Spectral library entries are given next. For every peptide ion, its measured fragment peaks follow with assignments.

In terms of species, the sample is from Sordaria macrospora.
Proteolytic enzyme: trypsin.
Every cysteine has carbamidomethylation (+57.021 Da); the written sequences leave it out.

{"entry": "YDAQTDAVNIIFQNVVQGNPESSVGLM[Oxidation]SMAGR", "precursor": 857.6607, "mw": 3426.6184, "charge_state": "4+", "ms2": [[242.144, 724], [243.106, 286, "int QN"], [248.845, 176], [251.101, 240, "a2"], [276.135, 1433, "int FQ"], [279.097, 767, "b2"], [285.154, 169, "int AVN"], [300.128, 475, "int QGN"], [303.176, 916, "y3"], [313.188, 412, "int NVV"], [314.133, 825, "int PES"], [341.219, 605, "int NII"], [350.133, 294, "b3"], [355.124, 450], [365.144, 379], [390.175, 1150, "int FQN"], [399.196, 260, "int VQGN"], [400.184, 187, "int DAVN"], [434.217, 323, "y4"], [468.205, 278], [473.247, 201], [478.193, 709, "b4"], [484.868, 244], [489.246, 363, "int FQNV"], [521.245, 1117, "y5"], [537.241, 1157], [588.308, 213], [602.324, 303], [604.284, 965, "y6-64"], [668.289, 2300, "y6"], [717.369, 505, "y7-64"], [748.299, 231], [765.305, 388, "b7"], [774.395, 3491, "y8-64"], [781.354, 1617, "y7"], [785.411, 521], [813.414, 372], [830.450, 255], [838.393, 10000, "y8"], [846.352, 307, "b8-18"], [864.369, 912, "b8"], [868.915, 276], [873.449, 416], [937.444, 1417, "y9"], [978.411, 2482, "b9"], [1016.496, 490], [1024.473, 1659, "y10"], [1047.507, 1279], [1055.495, 337], [1073.487, 564, "b10-18"], [1080.529, 654], [1091.499, 3914, "b10"], [1111.523, 1938, "y11"], [1204.552, 765], [1205.575, 462], [1215.617, 546], [1273.610, 1920, "y24-18^2"], [1337.620, 3882, "y13"], [1508.653, 472]]}
Reliability: high
Alternatives: YDAQTDAVNIIFQNVVQGNPESSVGLMSM[Oxidation]AGR - very low

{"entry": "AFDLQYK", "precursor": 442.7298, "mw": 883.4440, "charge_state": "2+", "ms2": [[70.066, 113], [84.045, 204, "imm(Q-17)"], [84.081, 266, "imm(K-17)"], [86.097, 565, "imm(L/I)"], [101.071, 1227, "imm(Q)"], [120.081, 9814, "imm(F)"], [126.456, 100], [129.102, 711, "y1-18"], [130.086, 237, "y1-17"], [136.076, 188, "imm(Y)"], [147.113, 709, "y1"], [187.144, 472], [191.118, 10000, "a2"], [201.123, 845, "int DL-28"], [215.139, 202], [219.113, 1372, "b2"], [229.118, 785, "int DL"], [235.107, 275, "int FD-28"], [242.149, 501, "int LQ"], [246.144, 262], [263.104, 627, "int FD"], [272.171, 782], [292.130, 124, "int QY"], [292.165, 398, "y2-18"], [301.837, 242], [310.175, 2971, "y2"], [334.140, 526, "b3"], [357.177, 1478, "int DLQ"], [420.224, 775, "y3-18"], [421.208, 1056, "y3-17"], [438.233, 611, "y3"], [475.225, 120], [520.239, 206, "int DLQY"], [551.318, 1812, "y4"], [649.315, 285, "y5-17"], [666.344, 5059, "y5"], [813.407, 567, "y6"]]}
Reliability: very high

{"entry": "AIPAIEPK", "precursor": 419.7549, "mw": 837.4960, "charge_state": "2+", "ms2": [[70.063, 4065], [84.081, 540, "imm(K-17)"], [86.097, 3682, "imm(L/I)"], [126.479, 112], [129.102, 749, "y1-18"], [130.086, 263, "y1-17"], [141.102, 1598, "int PA-28"], [147.113, 743, "y1"], [157.133, 8574, "a2"], [169.097, 2732, "int PA"], [185.128, 2053, "b2"], [196.367, 395], [226.154, 1038, "y2-18"], [243.132, 404, "int IE"], [244.165, 6426, "y2"], [254.185, 122, "a3"], [282.180, 1650, "b3"], [298.139, 102], [327.694, 10000, "y6^2"], [355.197, 1236, "y3-18"], [365.217, 147], [370.600, 114], [373.206, 219, "y3"], [383.229, 854], [411.222, 4150, "int PAIE"], [486.291, 1642, "y4"], [557.327, 3013, "y5"], [654.383, 2881, "y6"]]}
Reliability: very high

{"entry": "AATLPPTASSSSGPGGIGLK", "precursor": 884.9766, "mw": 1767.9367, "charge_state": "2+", "ms2": [[129.102, 136, "y1-18"], [143.081, 182, "b2"], [147.113, 162, "y1"], [187.144, 148], [199.107, 262, "int PT"], [211.145, 101, "int LP"], [226.119, 1620, "b3-18"], [240.134, 116], [244.129, 1740, "b3"], [294.181, 143], [296.161, 163, "int PPT"], [301.821, 200], [311.207, 533], [317.217, 359, "y3"], [323.170, 131], [329.219, 274, "a4"], [339.202, 823, "b4-18"], [357.213, 140, "b4"], [367.198, 126, "int PPTA"], [641.395, 265, "y7"], [658.344, 600, "y15^2"], [697.867, 418, "y16-18^2"], [698.418, 343, "y8"], [706.874, 10000, "y16^2"], [785.445, 191, "y9"], [872.482, 224, "y10"], [959.511, 329, "y11"], [983.444, 118], [1046.547, 654, "y12"], [1096.522, 302], [1117.584, 426, "y13"], [1153.541, 182], [1218.639, 395, "y14"], [1266.633, 264], [1284.633, 156], [1315.686, 1813, "y15"], [1394.719, 419, "y16-18"], [1412.736, 7344, "y16"]]}
Reliability: very high

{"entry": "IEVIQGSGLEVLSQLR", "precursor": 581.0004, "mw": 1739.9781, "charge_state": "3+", "ms2": [[120.080, 1151], [126.469, 309], [129.102, 344], [136.075, 938], [143.118, 399], [147.113, 305], [175.119, 1769, "y1"], [185.092, 289], [185.165, 1172, "int VI-28"], [197.203, 1064], [199.107, 467], [201.124, 501, "int LS"], [213.159, 950, "int VI"], [215.139, 1404, "a2"], [216.098, 367, "int SQ"], [227.103, 1017], [242.148, 455, "int IQ"], [243.134, 4233, "b2"], [271.176, 399, "y2-17"], [287.169, 327], [288.202, 1255, "y2"], [342.201, 2438, "b3"], [355.202, 340], [398.203, 322], [401.288, 380], [413.198, 341], [416.261, 1473, "y3"], [426.198, 579], [432.233, 1281], [444.202, 325], [455.285, 916, "b4"], [468.246, 294], [500.353, 1619], [503.294, 10000, "y4"], [525.266, 308], [583.340, 641, "b5"], [599.343, 346, "y5-17"], [613.434, 911], [616.377, 9868, "y5"], [627.871, 309], [628.355, 1667], [640.355, 341, "b6"], [671.340, 558], [685.353, 487], [713.445, 422], [714.478, 1289], [715.445, 6777, "y6"], [741.443, 3677], [767.389, 710, "b8-17"], [784.416, 2059, "b8"], [812.515, 682], [826.470, 1161, "y7-18"], [840.504, 2472], [842.535, 804], [844.487, 5293, "y7"], [864.455, 353], [865.446, 543], [897.498, 1003, "b9"], [957.556, 446, "y8"], [971.594, 804], [1026.539, 1201, "b10"], [1158.633, 1046, "y11"], [1160.001, 453], [1254.732, 870]]}
Reliability: very high

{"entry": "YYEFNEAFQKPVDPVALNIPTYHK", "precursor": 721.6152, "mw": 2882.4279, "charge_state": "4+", "ms2": [[200.137, 343, "int LN-28"], [228.133, 752, "int LN"], [229.117, 212], [239.150, 199], [240.133, 247], [244.091, 617, "int NE"], [249.123, 592], [257.161, 232, "int QK"], [259.107, 186], [262.119, 188, "int FN"], [265.118, 209, "int TY"], [266.160, 720, "y2-18"], [268.165, 438, "int PVA"], [276.134, 480, "int FQ"], [284.171, 1240, "y2"], [293.113, 505, "int YE"], [299.138, 7686, "a2"], [301.129, 468, "int YH"], [312.155, 1826, "int PVD"], [315.129, 521, "int NEA"], [327.133, 2062, "b2"], [373.150, 243], [391.163, 323], [440.247, 439, "int KPVD"], [447.234, 335, "y3"], [456.175, 829, "b3"], [462.196, 286, "int FNEA"], [471.232, 497], [499.228, 718, "int PTYH"], [502.193, 372], [517.240, 504], [573.229, 267], [603.249, 206, "b4"], [626.851, 296, "y11^2"], [627.327, 875, "y5-18"], [645.335, 10000, "y5"], [665.354, 184], [707.406, 427], [715.371, 846], [758.416, 1223, "y6"], [782.425, 1343, "y14^2"], [786.412, 585], [846.322, 231, "b6"], [855.429, 588, "y7-17"], [872.466, 2023, "y7"], [873.455, 744], [917.363, 188, "b7"], [982.530, 805], [985.542, 2085, "y8"], [1002.505, 764], [1029.496, 328], [1039.545, 310, "y9-17"], [1056.581, 3809, "y9"], [1101.566, 251], [1176.546, 288], [1182.631, 199], [1214.643, 224, "y21^2"], [1252.692, 1583, "y11"], [1305.596, 872], [1368.734, 219], [1563.828, 615, "y14"], [1564.852, 291], [1631.727, 839, "b13"], [2369.369, 216]]}
Reliability: very high